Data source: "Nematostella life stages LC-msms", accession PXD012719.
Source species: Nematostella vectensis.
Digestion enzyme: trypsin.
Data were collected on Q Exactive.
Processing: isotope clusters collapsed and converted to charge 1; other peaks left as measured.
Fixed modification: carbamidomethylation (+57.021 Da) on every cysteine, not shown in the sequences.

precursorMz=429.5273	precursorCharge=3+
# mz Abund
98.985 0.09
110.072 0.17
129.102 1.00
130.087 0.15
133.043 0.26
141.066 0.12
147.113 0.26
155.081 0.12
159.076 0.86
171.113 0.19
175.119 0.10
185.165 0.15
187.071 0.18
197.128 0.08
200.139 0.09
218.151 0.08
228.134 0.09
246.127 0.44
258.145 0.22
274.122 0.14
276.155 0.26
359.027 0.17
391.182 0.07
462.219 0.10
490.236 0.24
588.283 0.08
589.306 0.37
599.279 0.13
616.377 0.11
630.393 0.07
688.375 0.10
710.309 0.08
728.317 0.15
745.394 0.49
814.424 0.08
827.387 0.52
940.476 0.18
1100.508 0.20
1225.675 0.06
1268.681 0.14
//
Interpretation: DACIVEHGEEK
Estimated confidence: 0.99
PTMs: only the fixed ones
Molecular formula: C52H83N15O21S
Backbone bonds with an ion: 9 of 10
Measured neutral mass: 1285.560 Da
Peak labels: 110.07 immonium H, 129.10 y1-H2O+, 130.09 y1-NH3+, 133.04 immonium C(cam), 147.11 y1+, 159.08 a2+, 187.07 b2+, 246.13 internal CI-CO, 258.15 y2-H2O+, 274.12 internal CI, 276.16 y2+, 391.18 y10+++, 462.22 y4+, 599.28 y5+, 710.31 y6-H2O+, 728.32 y6+, 827.39 y7+, 940.48 y8+, 1100.51 y9+